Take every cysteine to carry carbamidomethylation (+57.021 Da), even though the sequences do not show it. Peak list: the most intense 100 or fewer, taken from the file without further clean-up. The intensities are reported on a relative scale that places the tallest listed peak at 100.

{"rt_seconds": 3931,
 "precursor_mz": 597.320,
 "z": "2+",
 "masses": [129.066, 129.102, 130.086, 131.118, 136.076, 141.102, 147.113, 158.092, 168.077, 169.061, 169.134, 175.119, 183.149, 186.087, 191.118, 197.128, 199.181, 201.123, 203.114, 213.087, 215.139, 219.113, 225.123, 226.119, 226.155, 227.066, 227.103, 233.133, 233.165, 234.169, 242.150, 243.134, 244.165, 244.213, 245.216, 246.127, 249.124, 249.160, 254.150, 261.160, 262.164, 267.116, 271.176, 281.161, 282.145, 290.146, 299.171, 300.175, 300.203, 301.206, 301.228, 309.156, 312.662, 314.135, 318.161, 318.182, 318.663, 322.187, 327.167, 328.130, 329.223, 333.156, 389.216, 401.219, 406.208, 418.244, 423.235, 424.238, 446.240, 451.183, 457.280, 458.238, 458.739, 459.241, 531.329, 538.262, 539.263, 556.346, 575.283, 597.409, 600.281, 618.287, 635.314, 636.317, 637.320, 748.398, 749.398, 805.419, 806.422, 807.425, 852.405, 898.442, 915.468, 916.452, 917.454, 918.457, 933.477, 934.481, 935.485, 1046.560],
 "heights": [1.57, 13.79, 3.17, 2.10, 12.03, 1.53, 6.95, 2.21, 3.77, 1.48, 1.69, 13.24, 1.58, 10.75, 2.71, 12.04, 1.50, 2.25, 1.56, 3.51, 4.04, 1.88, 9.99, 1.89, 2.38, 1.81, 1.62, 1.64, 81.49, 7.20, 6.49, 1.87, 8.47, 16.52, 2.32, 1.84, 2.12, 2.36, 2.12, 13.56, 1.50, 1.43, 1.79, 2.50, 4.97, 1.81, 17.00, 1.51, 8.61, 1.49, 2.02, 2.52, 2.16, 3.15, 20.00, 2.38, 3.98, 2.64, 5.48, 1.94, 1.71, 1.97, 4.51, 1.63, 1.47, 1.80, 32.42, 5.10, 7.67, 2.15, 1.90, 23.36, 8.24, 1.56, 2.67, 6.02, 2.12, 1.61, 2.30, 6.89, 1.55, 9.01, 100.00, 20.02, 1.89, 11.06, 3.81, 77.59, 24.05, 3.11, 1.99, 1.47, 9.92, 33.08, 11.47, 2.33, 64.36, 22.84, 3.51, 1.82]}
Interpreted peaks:
m/z 158.09: y1-NH3
m/z 175.12: y1
m/z 186.09: internal QG
m/z 213.09: internal PD
m/z 233.17: a2
m/z 234.17: a2 M+1
m/z 242.15: internal IQ
m/z 249.12: internal TF
m/z 261.16: b2
m/z 262.16: b2 M+1
m/z 299.17: internal IQG
m/z 300.18: internal IQG M+1
m/z 309.16: y5-H2O++
m/z 314.14: internal PDT
m/z 318.16: y5++
m/z 318.66: y5++ M+1
m/z 322.19: y2
m/z 389.22: b3
m/z 406.21: y3-NH3
m/z 418.24: a4
m/z 423.24: y3
m/z 424.24: y3 M+1
m/z 446.24: b4
m/z 458.24: y8-H2O++
m/z 458.74: y8-H2O++ M+1
m/z 459.24: y8-H2O++ M+2
m/z 538.26: y4
m/z 539.26: y4 M+1
m/z 618.29: y5-NH3
m/z 635.31: y5
m/z 636.32: y5 M+1
m/z 637.32: y5 M+2
m/z 748.40: y6
m/z 749.40: y6 M+1
m/z 805.42: y7
m/z 806.42: y7 M+1
m/z 807.43: y7 M+2
m/z 915.47: y8-H2O
m/z 916.45: y8-NH3
m/z 917.45: y8-NH3 M+1
m/z 918.46: y8-NH3 M+2
m/z 933.48: y8
m/z 934.48: y8 M+1
m/z 935.49: y8 M+2
m/z 1046.56: y9
Candidate peptides: {"FIQGLPDTFR": "99%"}
Chemical formula: C56H84N14O15; Calculated monoisotopic mass: 1192.6241 Da; Intensity explained: 78%; Bond coverage: 9 of 9; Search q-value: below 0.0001; From protein: Coatomer subunit gamma (EHI_012500, A0A8U0WP21); Observed mass: 1192.625 Da; Order not fixed by the main ion series: none

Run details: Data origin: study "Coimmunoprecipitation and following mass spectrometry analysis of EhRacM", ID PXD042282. The sample was obtained from Entamoeba histolytica HM-1:IMSS. Digestion was done with trypsin. Instrument | Orbitrap Fusion Lumos.